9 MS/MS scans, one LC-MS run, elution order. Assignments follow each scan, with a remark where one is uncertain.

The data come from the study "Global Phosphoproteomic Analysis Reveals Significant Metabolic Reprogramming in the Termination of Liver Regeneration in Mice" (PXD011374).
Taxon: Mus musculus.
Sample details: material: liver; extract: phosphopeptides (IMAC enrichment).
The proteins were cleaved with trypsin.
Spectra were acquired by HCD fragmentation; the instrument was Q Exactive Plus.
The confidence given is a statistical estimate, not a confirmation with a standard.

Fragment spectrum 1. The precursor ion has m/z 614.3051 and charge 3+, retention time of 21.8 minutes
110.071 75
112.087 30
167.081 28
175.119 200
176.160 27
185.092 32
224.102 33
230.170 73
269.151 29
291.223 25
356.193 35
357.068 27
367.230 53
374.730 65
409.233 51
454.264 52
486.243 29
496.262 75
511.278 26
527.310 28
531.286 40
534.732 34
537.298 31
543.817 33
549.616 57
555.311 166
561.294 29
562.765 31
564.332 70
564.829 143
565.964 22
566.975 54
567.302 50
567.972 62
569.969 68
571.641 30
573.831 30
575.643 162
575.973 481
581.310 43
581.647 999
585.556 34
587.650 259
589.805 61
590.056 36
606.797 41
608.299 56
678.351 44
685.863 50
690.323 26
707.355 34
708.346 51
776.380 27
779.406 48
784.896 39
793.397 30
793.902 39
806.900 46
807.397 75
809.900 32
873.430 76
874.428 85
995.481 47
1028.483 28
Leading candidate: [+229.1629]-RRHS[+79.9663]SETFSAPTR (0.99)
Fragment ions: {"y(1)+": 175.119, "y(5)+": 531.286, "y(6)+": 678.351, "y(7)+": 779.406, "y(9)+": 995.481, "y(3)-NH3+": 356.193, "b(4)-H3PO4++": 374.730, "b(9)-H2O++": 690.323, "b(10)-H3PO4++": 685.863, "prec-H3PO4+++": 581.647, "prec-H2O+++": 608.299, "immonium H": 110.071, "immonium R-NH3": 112.087, "tag ion": 230.170}

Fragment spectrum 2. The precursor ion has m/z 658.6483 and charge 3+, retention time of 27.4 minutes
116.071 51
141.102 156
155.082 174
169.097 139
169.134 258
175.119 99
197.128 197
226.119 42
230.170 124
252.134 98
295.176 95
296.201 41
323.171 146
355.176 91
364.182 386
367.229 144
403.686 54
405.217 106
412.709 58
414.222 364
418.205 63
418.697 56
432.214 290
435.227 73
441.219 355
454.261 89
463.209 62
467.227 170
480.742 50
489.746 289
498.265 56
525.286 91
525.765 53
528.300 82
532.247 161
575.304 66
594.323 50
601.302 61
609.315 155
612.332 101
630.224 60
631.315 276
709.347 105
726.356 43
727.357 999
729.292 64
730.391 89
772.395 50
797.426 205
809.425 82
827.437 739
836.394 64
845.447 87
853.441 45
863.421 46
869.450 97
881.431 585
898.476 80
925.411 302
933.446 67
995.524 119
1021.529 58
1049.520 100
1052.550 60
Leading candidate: [+229.1629]-HSASDPGPAPVVNSS[+79.9663]SR (0.35) / [+229.1629]-HSASDPGPAPVVNSSS[+79.9663]R (0.35) / [+229.1629]-HSASDPGPAPVVNS[+79.9663]SSR (0.25)
Fragment ions under the best match: {"y(1)+": 175.119, "y(5)+": 630.224, "y(6)+": 729.292, "y(8)+": 925.411, "y(8)++": 463.209, "b(1)+": 367.229, "b(2)+": 454.261, "b(4)+": 612.332, "b(5)+": 727.357, "b(5)++": 364.182, "b(6)++": 412.709, "b(7)+": 881.431, "b(7)++": 441.219, "b(8)++": 489.746, "b(9)+": 1049.520, "y(4)-H3PO4+": 418.205, "y(5)-H3PO4+": 532.247, "y(6)-H3PO4+": 631.315, "y(8)-H3PO4+": 827.437, "y(8)-H3PO4++": 414.222, "y(9)-H3PO4+": 898.476, "y(10)-H3PO4+": 995.524, "y(10)-H3PO4++": 498.265, "y(11)-H3PO4+": 1052.550, "y(12)-H3PO4++": 575.304, "b(4)-H2O+": 594.323, "b(5)-H2O+": 709.347, "b(5)-H2O++": 355.176, "b(7)-H2O+": 863.421, "b(7)-H2O++": 432.214, "b(8)-H2O++": 480.742, "a(7)+": 853.441, "a(9)+": 1021.529, "int PA-CO": 141.102, "int PG": 155.082, "int PA": 169.097, "int PV-CO": 169.134, "int PV": 197.128, "int GPA": 226.119, "int PGP": 252.134, "int PGPA": 323.171, "tag ion": 230.170}

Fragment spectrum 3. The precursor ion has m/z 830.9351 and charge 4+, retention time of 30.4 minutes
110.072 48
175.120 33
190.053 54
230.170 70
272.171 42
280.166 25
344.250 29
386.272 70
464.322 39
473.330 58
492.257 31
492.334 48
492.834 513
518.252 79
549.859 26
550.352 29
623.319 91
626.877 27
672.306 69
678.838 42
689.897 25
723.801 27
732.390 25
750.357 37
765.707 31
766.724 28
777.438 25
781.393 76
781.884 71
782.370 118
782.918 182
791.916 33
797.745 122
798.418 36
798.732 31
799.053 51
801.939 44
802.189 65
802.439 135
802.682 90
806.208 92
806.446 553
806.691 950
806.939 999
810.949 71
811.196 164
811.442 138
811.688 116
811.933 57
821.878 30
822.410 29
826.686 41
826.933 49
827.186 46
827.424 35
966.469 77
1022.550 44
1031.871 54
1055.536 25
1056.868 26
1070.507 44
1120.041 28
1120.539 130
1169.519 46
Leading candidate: [+229.1629]-RPPK[+229.1629]GEEGS[+79.9663]EEEETENGPK[+229.1629]PK[+229.1629] (0.80) / [+229.1629]-RPPK[+229.1629]GEEGSEEEET[+79.9663]ENGPK[+229.1629]PK[+229.1629] (0.05)
Fragment ions under the best match: {"y(2)+": 473.330, "y(4)++": 464.322, "y(5)++": 492.834, "y(6)++": 549.859, "b(1)+": 386.272, "b(7)++": 626.877, "b(9)-H3PO4++": 689.897, "b(16)-H3PO4++": 1120.041, "prec-H3PO4++++": 806.446, "prec-NH3++++": 826.686, "tag ion": 230.170, "prec-H3PO4++++ isotope": 806.691, "prec-H3PO4++++ 2nd isotope": 806.939, "prec-NH3++++ isotope": 826.933, "prec-NH3++++ 2nd isotope": 827.186}

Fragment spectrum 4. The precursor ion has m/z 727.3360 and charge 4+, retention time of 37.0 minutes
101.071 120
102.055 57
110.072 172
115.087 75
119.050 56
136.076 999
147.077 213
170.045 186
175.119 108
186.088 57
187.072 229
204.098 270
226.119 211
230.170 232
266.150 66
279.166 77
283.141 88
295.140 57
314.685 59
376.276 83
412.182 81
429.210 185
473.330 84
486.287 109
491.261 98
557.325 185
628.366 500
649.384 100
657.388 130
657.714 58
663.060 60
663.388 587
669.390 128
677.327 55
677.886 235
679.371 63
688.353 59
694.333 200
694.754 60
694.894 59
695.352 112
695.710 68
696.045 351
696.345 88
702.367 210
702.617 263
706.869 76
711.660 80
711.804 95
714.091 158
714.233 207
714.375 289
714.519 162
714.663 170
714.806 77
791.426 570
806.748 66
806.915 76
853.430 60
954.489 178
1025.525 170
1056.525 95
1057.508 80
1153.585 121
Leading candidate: [+229.1629]-QQAAYYAQTS[+79.9663]PQGM[+15.9949]PQHPPAPQGQ (0.85) / [+229.1629]-QQAAYYAQT[+79.9663]SPQGM[+15.9949]PQHPPAPQGQ (0.05)
Fragment ions under the best match: {"y(1)+": 147.077, "y(2)+": 204.098, "y(4)+": 429.210, "y(10)+": 1056.525, "b(2)+": 486.287, "b(3)+": 557.325, "b(4)+": 628.366, "b(5)+": 791.426, "b(6)+": 954.489, "b(7)+": 1025.525, "b(8)+": 1153.585, "y(2)-H2O+": 186.088, "y(2)-NH3+": 187.072, "y(4)-NH3+": 412.182, "y(7)-NH3+": 677.327, "int PQ": 226.119, "int PPA": 266.150, "int PQG": 283.141, "int PPAPQ": 491.261, "immonium Q": 101.071, "immonium H": 110.072, "immonium Y": 136.076, "tag ion": 230.170}

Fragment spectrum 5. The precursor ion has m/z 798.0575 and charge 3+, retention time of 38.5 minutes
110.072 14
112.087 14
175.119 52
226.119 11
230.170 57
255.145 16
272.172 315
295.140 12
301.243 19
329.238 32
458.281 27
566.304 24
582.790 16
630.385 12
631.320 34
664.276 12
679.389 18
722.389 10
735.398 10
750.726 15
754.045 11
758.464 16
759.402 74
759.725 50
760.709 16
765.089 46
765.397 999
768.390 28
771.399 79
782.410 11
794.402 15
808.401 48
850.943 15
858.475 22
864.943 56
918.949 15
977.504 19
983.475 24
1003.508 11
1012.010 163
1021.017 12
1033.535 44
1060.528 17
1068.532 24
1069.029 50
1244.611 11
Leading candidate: [+229.1629]-VETAEVC[+57.0215]SRPQELPQS[+79.9663]PR (0.99)
Fragment ions: {"y(1)+": 175.119, "y(2)+": 272.172, "y(5)+": 664.276, "b(1)+": 329.238, "b(2)+": 458.281, "b(5)+": 759.402, "b(6)+": 858.475, "b(9)++": 631.320, "b(12)++": 808.401, "b(13)++": 864.943, "b(15)++": 977.504, "y(2)-NH3+": 255.145, "y(5)-H3PO4+": 566.304, "y(6)-H3PO4+": 679.389, "y(9)-H3PO4+": 1033.535, "y(13)-H3PO4++": 768.390, "y(16)-H3PO4++": 918.949, "y(17)-H3PO4++": 983.475, "b(9)-NH3+": 1244.611, "b(16)-H3PO4++": 1012.010, "b(17)-H3PO4++": 1060.528, "a(1)+": 301.243, "prec-H3PO4+++": 765.397, "int PQ": 226.119, "immonium R-NH3": 112.087, "tag ion": 230.170}

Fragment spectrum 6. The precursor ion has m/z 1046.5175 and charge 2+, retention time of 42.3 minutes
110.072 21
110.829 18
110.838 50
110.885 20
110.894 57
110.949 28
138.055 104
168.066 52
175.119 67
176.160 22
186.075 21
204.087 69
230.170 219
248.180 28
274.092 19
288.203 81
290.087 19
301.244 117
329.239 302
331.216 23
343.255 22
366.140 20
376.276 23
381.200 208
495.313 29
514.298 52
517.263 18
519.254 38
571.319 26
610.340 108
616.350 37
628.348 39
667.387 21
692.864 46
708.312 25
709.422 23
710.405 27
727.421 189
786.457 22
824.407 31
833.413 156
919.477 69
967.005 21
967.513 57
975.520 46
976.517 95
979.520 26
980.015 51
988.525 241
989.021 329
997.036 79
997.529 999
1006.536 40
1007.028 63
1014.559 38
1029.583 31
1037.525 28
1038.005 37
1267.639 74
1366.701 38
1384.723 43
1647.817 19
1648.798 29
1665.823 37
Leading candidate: [+229.1629]-VPS[+79.9663]DSSLGTPDGRPELR (0.85)
Fragment ions: {"y(1)+": 175.119, "y(2)+": 288.203, "y(4)+": 514.298, "y(6)+": 727.421, "y(13)+": 1384.723, "y(13)++": 692.864, "b(1)+": 329.239, "b(4)+": 708.312, "y(13)-H2O+": 1366.701, "y(16)-H3PO4+": 1665.823, "y(16)-H3PO4++": 833.413, "b(3)-H3PO4+": 495.313, "b(4)-H3PO4+": 610.340, "b(11)-H3PO4+": 1267.639, "a(1)+": 301.244, "prec-H3PO4++": 997.529, "prec-NH3++": 1038.005, "tag ion": 230.170}

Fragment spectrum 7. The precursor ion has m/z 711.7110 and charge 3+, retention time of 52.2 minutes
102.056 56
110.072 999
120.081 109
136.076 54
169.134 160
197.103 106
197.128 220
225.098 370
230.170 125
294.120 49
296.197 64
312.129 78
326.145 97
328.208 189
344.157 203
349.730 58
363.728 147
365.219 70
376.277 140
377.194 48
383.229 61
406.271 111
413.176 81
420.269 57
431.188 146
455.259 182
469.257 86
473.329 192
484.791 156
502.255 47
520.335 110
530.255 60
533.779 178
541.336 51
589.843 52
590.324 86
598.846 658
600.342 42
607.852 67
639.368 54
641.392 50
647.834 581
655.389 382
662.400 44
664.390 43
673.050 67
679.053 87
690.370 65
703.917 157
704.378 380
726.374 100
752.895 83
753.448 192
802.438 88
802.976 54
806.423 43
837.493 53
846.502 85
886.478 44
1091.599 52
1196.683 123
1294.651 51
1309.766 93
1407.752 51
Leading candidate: [+229.1629]-SRLS[+79.9663]AIEIDIPVVSHST (0.75) / [+229.1629]-S[+79.9663]RLSAIEIDIPVVSHST (0.25)
Fragment ions under the best match: {"y(3)+": 344.157, "y(4)+": 431.188, "y(5)+": 530.255, "y(7)+": 726.374, "b(4)++": 377.194, "b(6)++": 469.257, "b(7)++": 533.779, "b(8)++": 590.324, "b(9)+": 1294.651, "b(9)++": 647.834, "b(10)+": 1407.752, "b(10)++": 704.378, "b(11)++": 752.895, "b(12)++": 802.438, "y(1)-H2O+": 102.056, "y(3)-H2O+": 326.145, "y(4)-H2O+": 413.176, "b(4)-H3PO4++": 328.208, "b(5)-H2O+": 806.423, "b(5)-H3PO4++": 363.728, "b(6)-H3PO4++": 420.269, "b(7)-H3PO4++": 484.791, "b(8)-H3PO4++": 541.336, "b(9)-H3PO4+": 1196.683, "b(9)-H3PO4++": 598.846, "b(10)-H3PO4+": 1309.766, "b(10)-H3PO4++": 655.389, "b(11)-H3PO4++": 703.917, "b(12)-H3PO4++": 753.448, "b(13)-H3PO4++": 802.976, "b(14)-H3PO4++": 846.502, "b(14)-H2O++": 886.478, "prec-H3PO4+++": 679.053, "int PV-CO": 169.134, "int SH-CO": 197.103, "int PV": 197.128, "int SH": 225.098, "int SHS-H2O": 294.120, "int PVV": 296.197, "int SHS": 312.129, "int PVVS": 383.229, "immonium H": 110.072, "tag ion": 230.170}

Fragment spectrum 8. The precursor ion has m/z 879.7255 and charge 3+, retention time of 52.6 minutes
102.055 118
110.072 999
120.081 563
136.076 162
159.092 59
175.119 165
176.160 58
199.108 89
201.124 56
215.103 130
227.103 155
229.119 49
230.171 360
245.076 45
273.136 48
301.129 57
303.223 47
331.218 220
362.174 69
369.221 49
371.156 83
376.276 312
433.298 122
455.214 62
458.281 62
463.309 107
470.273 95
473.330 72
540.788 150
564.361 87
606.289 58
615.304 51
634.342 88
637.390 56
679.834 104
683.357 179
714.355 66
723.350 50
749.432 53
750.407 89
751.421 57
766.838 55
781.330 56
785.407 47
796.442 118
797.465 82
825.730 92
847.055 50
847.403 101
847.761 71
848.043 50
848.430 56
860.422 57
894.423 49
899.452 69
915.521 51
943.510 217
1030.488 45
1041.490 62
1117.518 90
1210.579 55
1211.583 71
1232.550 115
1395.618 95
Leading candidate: [+229.1629]-TPS[+79.9663]ADLFHYDSM[+15.9949]NAVNWGMR (0.65) / [+229.1629]-TPS[+79.9663]ADLFHYDSMNAVNWGM[+15.9949]R (0.25)
Fragment ions under the best match: {"y(1)+": 175.119, "b(1)+": 331.218, "b(5)+": 781.330, "b(6)+": 894.423, "b(7)+": 1041.490, "y(9)-CH4SO+": 1030.488, "y(11)-CH4SO+": 1232.550, "y(12)-CH4SO+": 1395.618, "b(5)-H3PO4+": 683.357, "b(6)-H3PO4+": 796.442, "b(7)-H3PO4+": 943.510, "b(8)-H3PO4++": 540.788, "b(10)-H3PO4++": 679.834, "b(11)-H3PO4++": 723.350, "b(18)-H3PO4++": 1117.518, "a(1)+": 303.223, "prec-H3PO4+++": 847.055, "int DL-CO": 201.124, "int DL": 229.119, "int HY-CO": 273.136, "int HY": 301.129, "immonium H": 110.072, "immonium F": 120.081, "immonium Y": 136.076, "immonium W": 159.092, "tag ion": 230.171}

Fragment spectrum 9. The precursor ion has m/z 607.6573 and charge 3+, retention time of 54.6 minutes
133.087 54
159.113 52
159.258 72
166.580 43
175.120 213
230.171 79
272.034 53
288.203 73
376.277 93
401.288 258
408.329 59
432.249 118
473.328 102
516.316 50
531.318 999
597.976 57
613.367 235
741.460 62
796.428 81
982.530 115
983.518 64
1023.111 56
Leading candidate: [+229.1629]-MAVPISVS[+79.9663]NPDLLR (0.85) / [+229.1629]-MAVPIS[+79.9663]VSNPDLLR (0.10)
Fragment ions under the best match: {"y(1)+": 175.120, "y(2)+": 288.203, "y(3)+": 401.288, "y(4)+": 516.316, "y(5)+": 613.367, "b(2)+": 432.249, "b(3)+": 531.318, "b(5)+": 741.460, "y(7)-H3PO4+": 796.428, "y(9)-H3PO4+": 982.530, "tag ion": 230.171}